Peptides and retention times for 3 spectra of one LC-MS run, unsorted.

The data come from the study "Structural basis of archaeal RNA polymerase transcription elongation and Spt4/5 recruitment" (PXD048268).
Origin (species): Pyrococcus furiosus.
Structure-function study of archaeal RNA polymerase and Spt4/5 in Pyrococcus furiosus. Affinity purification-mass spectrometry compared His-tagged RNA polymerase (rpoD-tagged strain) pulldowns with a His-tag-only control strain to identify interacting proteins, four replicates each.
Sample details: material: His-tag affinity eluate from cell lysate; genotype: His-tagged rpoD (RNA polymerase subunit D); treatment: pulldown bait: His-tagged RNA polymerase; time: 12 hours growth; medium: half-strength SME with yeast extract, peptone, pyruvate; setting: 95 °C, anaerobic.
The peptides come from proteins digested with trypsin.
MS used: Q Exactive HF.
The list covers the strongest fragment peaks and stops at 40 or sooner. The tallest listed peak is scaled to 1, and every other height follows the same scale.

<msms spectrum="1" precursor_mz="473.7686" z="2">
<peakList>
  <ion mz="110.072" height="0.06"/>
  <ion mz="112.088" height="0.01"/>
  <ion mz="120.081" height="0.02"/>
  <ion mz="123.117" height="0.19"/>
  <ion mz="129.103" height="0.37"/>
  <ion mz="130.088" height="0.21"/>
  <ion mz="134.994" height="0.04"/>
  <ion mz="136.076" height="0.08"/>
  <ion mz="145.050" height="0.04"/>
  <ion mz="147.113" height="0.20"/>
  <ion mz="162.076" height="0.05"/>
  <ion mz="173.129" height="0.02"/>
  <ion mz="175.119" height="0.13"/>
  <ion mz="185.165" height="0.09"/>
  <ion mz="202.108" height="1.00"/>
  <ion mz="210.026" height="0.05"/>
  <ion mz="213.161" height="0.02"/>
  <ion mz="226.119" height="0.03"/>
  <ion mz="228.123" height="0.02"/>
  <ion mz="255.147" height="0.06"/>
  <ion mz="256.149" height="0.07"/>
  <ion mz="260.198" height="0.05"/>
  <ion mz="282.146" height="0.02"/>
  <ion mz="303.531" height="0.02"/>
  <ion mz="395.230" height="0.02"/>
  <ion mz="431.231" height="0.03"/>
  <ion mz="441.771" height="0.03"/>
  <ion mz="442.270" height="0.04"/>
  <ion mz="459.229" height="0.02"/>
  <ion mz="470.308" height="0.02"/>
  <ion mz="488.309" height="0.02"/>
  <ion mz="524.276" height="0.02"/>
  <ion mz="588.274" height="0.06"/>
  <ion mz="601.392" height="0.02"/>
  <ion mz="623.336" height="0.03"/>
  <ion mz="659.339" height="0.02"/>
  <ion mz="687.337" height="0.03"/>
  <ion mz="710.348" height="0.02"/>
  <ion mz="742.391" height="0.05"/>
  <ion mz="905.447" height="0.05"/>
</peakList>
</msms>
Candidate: M(ox)LTPEVLK
ID confidence: confident, 98%
Assigned peaks:
- y1-H2O, 129.10
- y1-NH3, 130.09
- y1, 147.11
- y2, 260.20
- b4-CH4SO, 395.23
- a4, 431.23
- parent-CH4SO 2+, 441.77
- b4, 459.23
- y4, 488.31
- b5-CH4SO, 524.28
- b5, 588.27
- b6, 687.34
Retention time: 26.0 min

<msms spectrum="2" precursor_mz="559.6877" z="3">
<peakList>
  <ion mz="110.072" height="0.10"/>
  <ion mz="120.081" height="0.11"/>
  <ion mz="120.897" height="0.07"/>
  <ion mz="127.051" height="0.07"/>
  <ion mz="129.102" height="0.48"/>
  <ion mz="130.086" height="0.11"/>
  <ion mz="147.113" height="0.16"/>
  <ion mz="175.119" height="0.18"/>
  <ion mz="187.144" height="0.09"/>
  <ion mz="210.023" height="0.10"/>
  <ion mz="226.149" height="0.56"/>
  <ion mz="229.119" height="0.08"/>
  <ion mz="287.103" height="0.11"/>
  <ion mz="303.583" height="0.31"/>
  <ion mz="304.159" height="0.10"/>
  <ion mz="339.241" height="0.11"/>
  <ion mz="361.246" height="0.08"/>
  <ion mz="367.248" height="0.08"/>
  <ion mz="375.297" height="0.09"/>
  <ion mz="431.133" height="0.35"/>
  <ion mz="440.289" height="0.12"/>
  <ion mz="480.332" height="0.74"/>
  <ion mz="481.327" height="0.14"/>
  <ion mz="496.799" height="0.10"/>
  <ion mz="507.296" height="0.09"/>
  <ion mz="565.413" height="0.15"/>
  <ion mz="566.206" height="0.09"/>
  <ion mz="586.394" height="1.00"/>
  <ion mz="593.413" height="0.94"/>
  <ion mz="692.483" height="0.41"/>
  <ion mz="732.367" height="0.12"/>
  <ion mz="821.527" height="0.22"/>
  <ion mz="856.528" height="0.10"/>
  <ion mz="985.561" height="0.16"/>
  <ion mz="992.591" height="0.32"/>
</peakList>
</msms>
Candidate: RPLIIVENGVPKLTK
ID confidence: confident, 99%
Assigned peaks:
- y1-H2O, 129.10
- y1-NH3, 130.09
- y1, 147.11
- b3-H2O 2+, 175.12
- internal VE, 229.12
- internal PKL, 339.24
- y3, 361.25
- b3, 367.25
- internal PKLT, 440.29
- b4, 480.33
- b9 2+, 496.80
- y5, 586.39
- b5, 593.41
- b6, 692.48
- b7, 821.53
- y8, 856.53
- b9, 992.59
Retention time: 33.3 min

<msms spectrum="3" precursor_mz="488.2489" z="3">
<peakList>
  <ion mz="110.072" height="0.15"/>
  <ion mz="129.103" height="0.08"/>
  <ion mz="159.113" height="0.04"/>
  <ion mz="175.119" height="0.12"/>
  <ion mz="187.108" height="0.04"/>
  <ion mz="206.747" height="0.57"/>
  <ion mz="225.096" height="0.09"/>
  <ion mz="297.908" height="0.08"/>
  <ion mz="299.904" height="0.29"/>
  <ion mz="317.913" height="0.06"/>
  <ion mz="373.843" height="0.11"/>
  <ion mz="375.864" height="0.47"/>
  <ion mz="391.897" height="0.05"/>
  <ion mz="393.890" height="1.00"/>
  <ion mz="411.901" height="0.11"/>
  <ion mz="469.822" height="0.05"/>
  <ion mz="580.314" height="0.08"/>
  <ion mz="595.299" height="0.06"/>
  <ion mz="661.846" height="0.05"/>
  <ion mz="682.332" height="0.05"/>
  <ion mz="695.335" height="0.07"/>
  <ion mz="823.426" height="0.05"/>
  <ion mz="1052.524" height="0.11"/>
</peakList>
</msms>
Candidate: VSSHTQKDYLER
ID confidence: confident, 99%
Assigned peaks:
- imm(H), 110.07
- a2, 159.11
- y1, 175.12
- b2, 187.11
- y4, 580.31
- y9 2+, 595.30
- y11 2+, 682.33
- y5, 695.34
- y6, 823.43
- y8, 1052.52
Retention time: 14.7 min